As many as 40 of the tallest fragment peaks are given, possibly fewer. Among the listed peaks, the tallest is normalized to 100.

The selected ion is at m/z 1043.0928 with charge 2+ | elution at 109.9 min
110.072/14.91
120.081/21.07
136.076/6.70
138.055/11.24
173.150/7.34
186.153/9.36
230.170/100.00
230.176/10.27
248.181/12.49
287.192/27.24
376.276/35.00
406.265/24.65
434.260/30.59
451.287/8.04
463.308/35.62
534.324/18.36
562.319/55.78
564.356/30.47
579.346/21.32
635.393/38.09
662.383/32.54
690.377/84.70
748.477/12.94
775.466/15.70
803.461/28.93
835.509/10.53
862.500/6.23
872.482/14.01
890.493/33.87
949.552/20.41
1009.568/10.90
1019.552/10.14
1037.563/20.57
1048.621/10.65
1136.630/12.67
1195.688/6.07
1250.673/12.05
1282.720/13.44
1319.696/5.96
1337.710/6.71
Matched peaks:
376.276,y1
463.308,y2
564.356,y3
635.393,y4
748.477,y5
835.509,y6
949.552,y7
1048.621,y8
1195.688,y9
1282.720,y10
287.192,b1
434.260,b2
562.319,b3
690.377,b4
803.461,b5
890.493,b6
1037.563,b7
1136.630,b8
1250.673,b9
1337.710,b10
872.482,b6-18
1019.552,b7-18
1319.696,b10-18
406.265,a2
534.324,a3
662.383,a4
775.466,a5
862.500,a6
1009.568,a7
120.081,imm. F
230.170,whole tag
First choice: (tmt)-GFQQISFVNSIATSK(tmt), firm, 99%
Modifications: a TMT 6/10/11-plex tag on the N-terminus and a TMT 6/10/11-plex tag on K15
Calculated mass: 2084.1672 Da
Precursor error: +1.9 ppm
Share of listed intensity explained: 89%
Backbone bonds with an ion: 14 of 14
Source protein: DNA topoisomerase 2-alpha (TOP2A, P11388)
Neutral mass: 2084.171 Da

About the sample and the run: Sample from Homo sapiens. Recorded for this sample: run type: fraction series; material: cells; fraction: 8. Enzymatic digestion was performed using trypsin. MS instrument: Q Exactive HF | fragmentation: HCD.